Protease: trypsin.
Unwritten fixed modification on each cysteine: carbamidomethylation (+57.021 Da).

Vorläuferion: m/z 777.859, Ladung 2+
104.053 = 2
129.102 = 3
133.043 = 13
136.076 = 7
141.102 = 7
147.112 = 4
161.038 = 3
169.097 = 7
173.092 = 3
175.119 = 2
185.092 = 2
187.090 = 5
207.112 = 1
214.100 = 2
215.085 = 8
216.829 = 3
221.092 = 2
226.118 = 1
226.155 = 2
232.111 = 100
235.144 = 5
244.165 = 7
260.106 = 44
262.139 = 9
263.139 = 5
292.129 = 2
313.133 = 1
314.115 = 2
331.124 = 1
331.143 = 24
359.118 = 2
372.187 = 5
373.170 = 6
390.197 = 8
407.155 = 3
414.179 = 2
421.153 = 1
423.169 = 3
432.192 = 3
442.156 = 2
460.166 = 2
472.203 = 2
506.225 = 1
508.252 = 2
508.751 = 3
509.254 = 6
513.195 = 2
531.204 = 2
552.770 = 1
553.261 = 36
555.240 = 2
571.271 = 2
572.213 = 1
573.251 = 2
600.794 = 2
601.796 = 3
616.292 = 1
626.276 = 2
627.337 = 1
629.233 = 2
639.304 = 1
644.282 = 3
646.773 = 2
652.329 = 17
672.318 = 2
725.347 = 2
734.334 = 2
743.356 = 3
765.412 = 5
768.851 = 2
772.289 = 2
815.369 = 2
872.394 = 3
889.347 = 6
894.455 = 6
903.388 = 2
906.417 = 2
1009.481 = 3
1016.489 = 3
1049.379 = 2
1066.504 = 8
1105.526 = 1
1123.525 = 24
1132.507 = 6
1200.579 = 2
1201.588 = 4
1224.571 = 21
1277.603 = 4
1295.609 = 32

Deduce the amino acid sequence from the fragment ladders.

The precursor is at m/z 777.859, its charge is 2+, and its neutral mass is 1553.703 Da.

y series from the C-terminal end, starting value H2O + H+ (19.018):
y1 147.112: +128.094 = K
y2 262.139: +115.027 = D
y3 390.197: +128.058 = Q
y4 553.261: +163.064 = Y
y5 652.329: +99.068 = V
y6 765.412: +113.083 = L/I
y7 894.455: +129.043 = E
y8 1009.481: +115.026 = D
y9 1066.504: +57.023 = G
y10 1123.525: +57.021 = G
y11 1224.571: +101.046 = T
y12 1295.609: +71.038 = A
End of the y ladder to MH+: 259.10 = a gap that could be C(+57.02) + V, or M + Q

b series, N-terminal residue first, counted from a proton (1.007):
b2 260.106: +259.099 = a gap that could be C(+57.02) + V, or M + Q
b3 331.143: +71.037 = A
b4 432.192: +101.049 = T
b? 903.388: +471.196 = residues left unassigned

Combined: [259.099 Da]ATGGDELVYQDK. These steps give only the mass of each gap. Leu and Ile weigh the same, so both are written L.

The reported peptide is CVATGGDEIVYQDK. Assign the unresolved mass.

C[Carbamidomethyl]V weighs 259.099, for the gap of 259.099.
The whole peptide comes to 1553.703 Da, against 1553.703 measured.

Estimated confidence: 99%
Peaks accounted for: 147.112 y1 | 262.139 y2 | 390.197 y3 | 553.261 y4 | 652.329 y5 | 765.412 y6 | 894.455 y7 | 1009.481 y8 | 1066.504 y9 | 1123.525 y10 | 1224.571 y11 | 1295.609 y12 | 260.106 b2 | 331.143 b3 | 432.192 b4 | 903.388 b9 | 129.102 y1-H2O | 372.187 y3-H2O | 373.170 y3-NH3 | 1277.603 y12-H2O | 639.304 y12-H2O^2+ | 313.133 b3-H2O | 414.179 b4-H2O | 772.289 b8-H2O | 133.043 a1 | 232.111 a2 | 768.851 p-H2O^2+ | 173.092 AT internal | 292.129 YQ internal | 331.124 TGGD internal | 359.118 GGDE internal | 407.155 YQD internal | 506.225 VYQD internal | 136.076 imm Y
Probable co-eluting peptide: YVCPYGPAGCADPK, 2+, precursor 777.84. Ions: 244.165 y2 | 263.139 b2 | 423.169 b3 | 815.369 y8 | 872.394 y9 | 1132.507 y11